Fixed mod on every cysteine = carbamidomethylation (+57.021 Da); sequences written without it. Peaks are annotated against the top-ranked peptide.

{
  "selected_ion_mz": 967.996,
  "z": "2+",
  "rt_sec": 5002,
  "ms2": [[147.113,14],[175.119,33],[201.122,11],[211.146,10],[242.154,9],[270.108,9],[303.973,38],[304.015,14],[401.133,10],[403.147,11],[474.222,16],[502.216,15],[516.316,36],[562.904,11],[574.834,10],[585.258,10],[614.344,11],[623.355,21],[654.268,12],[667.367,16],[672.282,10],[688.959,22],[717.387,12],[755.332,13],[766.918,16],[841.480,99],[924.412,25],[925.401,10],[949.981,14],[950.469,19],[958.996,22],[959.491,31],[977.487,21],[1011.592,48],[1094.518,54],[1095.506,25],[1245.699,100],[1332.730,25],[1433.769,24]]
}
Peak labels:
- y1 +R, 175.119
- y4 +LLD, 516.316
- y7 +PLD, 841.480
- y9 +GI, 1011.592
- y10++ +H, 574.834
- y11 +P, 1245.699
- y11++, 623.355
- y12 +S, 1332.730
- y13 +T, 1433.769
- y13++, 717.387
- y14++ +V, 766.918
- b4, 403.147
- b5 +V, 502.216
- b9, 924.412
- b11 +GI, 1094.518
- y11-H2O++, 614.344
- b3-H2O, 270.108
- b6-H2O, 585.258
- b7-H2O, 672.282
- a5, 474.222
- precursor-H2O++, 958.996
- precursor-NH3++, 959.491
- int. IP, 211.146
- int. PLDLLD, 667.367
Top hit: GTEDVTSPHGIPLDLLDR
Reliability: secure, 99%
Alternative assignments: none in contention
Mods: none
Elemental formula: C83H135N23O30
Calculated monoisotopic mass: 1933.9745 Da
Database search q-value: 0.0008
Protein match: RuvB-like helicase (RUVBL1, A0AAA9S0V6)
Location: 362-379
Order taken from the database: G1-D4, G10-I11, P12-D14, L15-D17

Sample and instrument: Source species: Bos taurus. Experimental condition: material: testes parenchyma. The protein sample was treated with trypsin for digestion. Spectra were recorded on Q Exactive using HCD fragmentation.